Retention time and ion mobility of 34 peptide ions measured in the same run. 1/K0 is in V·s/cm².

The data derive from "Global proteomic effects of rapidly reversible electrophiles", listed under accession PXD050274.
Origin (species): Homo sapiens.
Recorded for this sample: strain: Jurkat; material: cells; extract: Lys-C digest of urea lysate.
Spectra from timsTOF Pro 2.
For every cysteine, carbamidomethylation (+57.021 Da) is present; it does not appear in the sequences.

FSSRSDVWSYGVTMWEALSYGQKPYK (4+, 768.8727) RT 46.7 min; 1/K0 = 0.985
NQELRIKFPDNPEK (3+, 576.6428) RT 27.3 min; 1/K0 = 0.855
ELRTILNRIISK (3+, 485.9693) RT 33.5 min; 1/K0 = 0.744
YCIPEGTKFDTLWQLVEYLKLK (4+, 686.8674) RT 50.7 min; 1/K0 = 0.953
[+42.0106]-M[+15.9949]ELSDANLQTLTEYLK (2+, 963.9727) RT 49.9 min; 1/K0 = 1.155
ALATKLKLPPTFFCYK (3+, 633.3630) RT 36.5 min; 1/K0 = 0.879
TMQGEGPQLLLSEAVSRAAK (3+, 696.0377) RT 39.0 min; 1/K0 = 0.975
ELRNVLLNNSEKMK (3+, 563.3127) RT 25.4 min; 1/K0 = 0.859
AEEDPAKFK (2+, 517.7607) RT 17.4 min; 1/K0 = 0.836
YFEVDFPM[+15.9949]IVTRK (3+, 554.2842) RT 38.7 min; 1/K0 = 0.801
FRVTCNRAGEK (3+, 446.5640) RT 14.7 min; 1/K0 = 0.717
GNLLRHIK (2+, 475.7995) RT 17.4 min; 1/K0 = 0.821
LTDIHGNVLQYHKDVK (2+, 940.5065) RT 22.6 min; 1/K0 = 1.107
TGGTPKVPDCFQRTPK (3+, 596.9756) RT 22.5 min; 1/K0 = 0.878
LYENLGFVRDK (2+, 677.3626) RT 29.5 min; 1/K0 = 0.986
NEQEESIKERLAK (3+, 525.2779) RT 20.1 min; 1/K0 = 0.773
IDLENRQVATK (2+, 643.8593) RT 20.8 min; 1/K0 = 0.934
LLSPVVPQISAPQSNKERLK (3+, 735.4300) RT 30.3 min; 1/K0 = 0.949
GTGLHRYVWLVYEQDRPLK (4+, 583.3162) RT 32.4 min; 1/K0 = 0.847
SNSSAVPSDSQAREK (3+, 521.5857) RT 13.8 min; 1/K0 = 0.750
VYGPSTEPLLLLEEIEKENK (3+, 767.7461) RT 46.5 min; 1/K0 = 0.992
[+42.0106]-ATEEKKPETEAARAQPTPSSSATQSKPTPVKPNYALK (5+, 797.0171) RT 21.5 min; 1/K0 = 1.007
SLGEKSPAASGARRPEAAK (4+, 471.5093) RT 14.1 min; 1/K0 = 0.778
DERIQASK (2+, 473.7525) RT 12.7 min; 1/K0 = 0.772
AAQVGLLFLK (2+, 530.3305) RT 40.5 min; 1/K0 = 0.857
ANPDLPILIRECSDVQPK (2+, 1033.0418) RT 34.7 min; 1/K0 = 1.225
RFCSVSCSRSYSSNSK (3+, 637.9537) RT 16.3 min; 1/K0 = 0.869
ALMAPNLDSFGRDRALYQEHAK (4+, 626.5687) RT 31.1 min; 1/K0 = 0.841
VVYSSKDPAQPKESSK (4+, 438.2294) RT 15.0 min; 1/K0 = 0.789
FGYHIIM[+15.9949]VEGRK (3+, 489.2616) RT 26.0 min; 1/K0 = 0.749
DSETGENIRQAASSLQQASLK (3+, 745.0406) RT 31.8 min; 1/K0 = 0.965
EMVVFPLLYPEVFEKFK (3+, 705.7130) RT 52.0 min; 1/K0 = 0.972
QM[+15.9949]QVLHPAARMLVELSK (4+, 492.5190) RT 31.1 min; 1/K0 = 0.839
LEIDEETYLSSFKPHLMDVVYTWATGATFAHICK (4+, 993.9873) RT 51.4 min; 1/K0 = 1.125